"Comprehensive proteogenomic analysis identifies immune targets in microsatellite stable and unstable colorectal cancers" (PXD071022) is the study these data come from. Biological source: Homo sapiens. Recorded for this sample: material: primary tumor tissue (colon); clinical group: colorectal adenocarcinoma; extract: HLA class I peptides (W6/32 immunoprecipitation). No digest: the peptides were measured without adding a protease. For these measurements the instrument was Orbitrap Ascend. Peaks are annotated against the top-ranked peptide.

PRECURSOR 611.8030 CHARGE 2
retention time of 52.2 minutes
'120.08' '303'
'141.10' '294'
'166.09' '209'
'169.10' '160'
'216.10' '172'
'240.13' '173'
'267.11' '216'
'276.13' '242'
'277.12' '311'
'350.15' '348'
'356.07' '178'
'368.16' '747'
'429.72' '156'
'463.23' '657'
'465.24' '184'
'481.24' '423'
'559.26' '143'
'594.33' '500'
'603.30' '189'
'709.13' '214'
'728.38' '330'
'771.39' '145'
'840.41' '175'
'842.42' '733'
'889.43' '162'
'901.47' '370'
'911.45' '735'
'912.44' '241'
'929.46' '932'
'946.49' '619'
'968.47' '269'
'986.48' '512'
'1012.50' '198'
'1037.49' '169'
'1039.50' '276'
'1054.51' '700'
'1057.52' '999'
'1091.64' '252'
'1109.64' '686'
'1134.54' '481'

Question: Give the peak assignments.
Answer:
1057.52	b10
929.46	b9
911.45	b9-H2O
842.42	b8
1054.51	y9
1134.54	y10-NH3
901.47	a9
728.38	b7
277.12	y2-NH3
120.08	Imm-F
141.10	a2
276.13	y2-H2O
912.44	y7
166.09	y1
465.24	b9++
240.13	b3
216.10	int(SQ)
1037.49	y9-NH3
169.10	b2

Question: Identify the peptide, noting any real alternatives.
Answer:
#1 APAARFNNSQF (confidence 99%)

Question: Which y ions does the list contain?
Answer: y1, y7 and y9.

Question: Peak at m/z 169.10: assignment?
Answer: m/z 169.10 represents b2, namely the first 2 residues (AP), charge 1+.

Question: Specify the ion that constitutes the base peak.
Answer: At m/z 1057.52 the ion is b10, which denotes the first 10 residues (APAARFNNSQ), charge 1+.